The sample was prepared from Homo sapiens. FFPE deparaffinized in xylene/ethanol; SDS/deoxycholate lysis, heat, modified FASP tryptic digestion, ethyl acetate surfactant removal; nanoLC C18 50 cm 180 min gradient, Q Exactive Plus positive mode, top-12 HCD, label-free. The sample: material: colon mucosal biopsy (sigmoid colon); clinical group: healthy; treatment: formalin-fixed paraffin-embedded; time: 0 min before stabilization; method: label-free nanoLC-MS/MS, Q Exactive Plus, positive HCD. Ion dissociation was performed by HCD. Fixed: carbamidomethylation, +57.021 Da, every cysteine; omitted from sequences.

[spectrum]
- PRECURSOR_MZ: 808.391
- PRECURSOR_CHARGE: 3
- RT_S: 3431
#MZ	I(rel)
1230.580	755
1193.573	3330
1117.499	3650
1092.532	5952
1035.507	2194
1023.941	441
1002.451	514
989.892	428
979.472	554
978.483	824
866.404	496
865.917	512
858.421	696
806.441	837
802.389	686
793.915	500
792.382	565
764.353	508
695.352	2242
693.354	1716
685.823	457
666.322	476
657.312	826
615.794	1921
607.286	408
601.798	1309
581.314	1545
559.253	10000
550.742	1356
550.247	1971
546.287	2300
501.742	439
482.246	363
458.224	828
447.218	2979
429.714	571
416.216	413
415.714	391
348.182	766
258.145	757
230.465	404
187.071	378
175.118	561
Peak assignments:
y4 447.218
y5 546.287
y6 693.354
y7 806.441
y9 978.483
y10 1035.507
y11 1092.532
y12 1193.573
b4 482.246
b5 581.314
b6 695.352
b6 2+ 348.182
b7 858.421
b7 2+ 429.714
b8 2+ 458.224
b9 2+ 501.742
b10 1117.499
b10 2+ 559.253
b11 1230.580
b11 2+ 615.794
b12 2+ 666.322
b17 2+ 865.917
y2-H2O 258.145
b10-H2O 2+ 550.247
b10-NH3 2+ 550.742
b11-NH3 2+ 607.286
b12-H2O 2+ 657.312
b13-H2O 2+ 685.823
prec-H2O 3+ 802.389
What it could be:
1. SRHTVNYGSDLTGGGDLFVGNEK	firm
Formula: C103H159N31O37 | Protein's organism: Homo sapiens | Residues whose order the peaks leave open: S1-T4, G15-D16, G20-K23